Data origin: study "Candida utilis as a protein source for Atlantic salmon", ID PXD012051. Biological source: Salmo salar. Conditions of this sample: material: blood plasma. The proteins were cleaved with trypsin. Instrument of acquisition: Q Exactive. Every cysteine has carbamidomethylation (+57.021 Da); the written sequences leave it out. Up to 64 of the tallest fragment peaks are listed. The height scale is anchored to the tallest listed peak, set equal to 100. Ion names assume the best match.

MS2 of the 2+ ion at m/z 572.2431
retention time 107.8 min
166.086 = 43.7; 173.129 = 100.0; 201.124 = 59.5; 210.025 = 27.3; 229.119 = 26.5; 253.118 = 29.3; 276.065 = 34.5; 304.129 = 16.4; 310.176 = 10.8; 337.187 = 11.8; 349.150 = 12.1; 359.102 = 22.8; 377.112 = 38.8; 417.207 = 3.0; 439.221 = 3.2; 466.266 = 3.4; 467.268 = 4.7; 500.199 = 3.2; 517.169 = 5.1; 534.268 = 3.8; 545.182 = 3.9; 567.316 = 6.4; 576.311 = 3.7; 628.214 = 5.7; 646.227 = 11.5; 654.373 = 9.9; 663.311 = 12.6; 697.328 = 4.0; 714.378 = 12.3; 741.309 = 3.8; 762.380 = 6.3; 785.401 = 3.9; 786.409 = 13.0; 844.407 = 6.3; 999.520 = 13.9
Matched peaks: y1 166.086; y2 253.118; b2 276.065; b3 377.112; y3-H2O 349.150; b3-H2O 359.102; b4-H2O 545.182; b5-H2O 646.227
Assignment: CDTWTINSF (0.98)
Modifications: only the fixed ones; Formula: C50H70N12O17S; Monoisotopic mass: 1142.4703 Da; Precursor mass error: +1.2 ppm; Cleavage: one end was not made by the enzyme; Order not fixed by the main ion series: C1-D2, W4-N7